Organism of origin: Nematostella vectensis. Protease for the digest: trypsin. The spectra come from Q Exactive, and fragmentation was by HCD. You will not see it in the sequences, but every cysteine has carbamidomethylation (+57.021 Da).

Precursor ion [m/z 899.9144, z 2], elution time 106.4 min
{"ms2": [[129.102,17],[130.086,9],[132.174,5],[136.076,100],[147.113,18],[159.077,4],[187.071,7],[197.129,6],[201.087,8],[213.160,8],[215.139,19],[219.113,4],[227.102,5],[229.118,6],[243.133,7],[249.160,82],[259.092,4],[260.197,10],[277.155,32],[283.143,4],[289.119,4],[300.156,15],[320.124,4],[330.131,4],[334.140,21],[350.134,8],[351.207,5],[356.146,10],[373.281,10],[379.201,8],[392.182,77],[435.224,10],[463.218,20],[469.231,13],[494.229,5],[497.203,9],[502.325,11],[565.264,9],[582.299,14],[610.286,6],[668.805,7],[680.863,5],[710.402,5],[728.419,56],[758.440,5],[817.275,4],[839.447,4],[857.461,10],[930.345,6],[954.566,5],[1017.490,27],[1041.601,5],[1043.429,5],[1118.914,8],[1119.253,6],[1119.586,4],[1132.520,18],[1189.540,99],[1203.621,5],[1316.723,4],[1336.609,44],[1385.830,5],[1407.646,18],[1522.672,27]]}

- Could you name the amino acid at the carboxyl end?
  Lysine, K.

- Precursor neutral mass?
  Computed: 1797.814 Da. Method: (m/z − 1.00728) × 2.

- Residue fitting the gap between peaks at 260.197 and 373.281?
  Difference 113.084, in line with leucine or isoleucine (L/I) (residue mass 113.084).

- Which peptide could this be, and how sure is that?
  YLDAFGDCEPEELIK
Estimated probability: 99%
Close rivals: none close

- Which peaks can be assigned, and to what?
  129.102: y1-H2O; 130.086: y1-NH3; 136.076: immonium Y; 147.113: y1; 159.077: internal-DA-CO; 187.071: internal-DA; 215.139: internal-EL-CO; 219.113: internal-AF; 227.102: internal-EP; 229.118: internal-LD; 243.133: internal-EL; 249.160: a2; 259.092: internal-EE; 260.197: y2; 277.155: b2; 300.156: internal-LDA; 320.124: internal-FGD; 334.140: internal-DAF; 356.146: internal-EPE; 373.281: y3; 392.182: b3; 435.224: a4; 463.218: b4; 469.231: internal-PEEL; 502.325: y4; 610.286: b5; 668.805: y11^2; 710.402: y6-H2O; 728.419: y6; 839.447: y7-H2O; 857.461: y7; 1017.490: y8; 1132.520: y9; 1189.540: y10; 1336.609: y11; 1407.646: y12; 1522.672: y13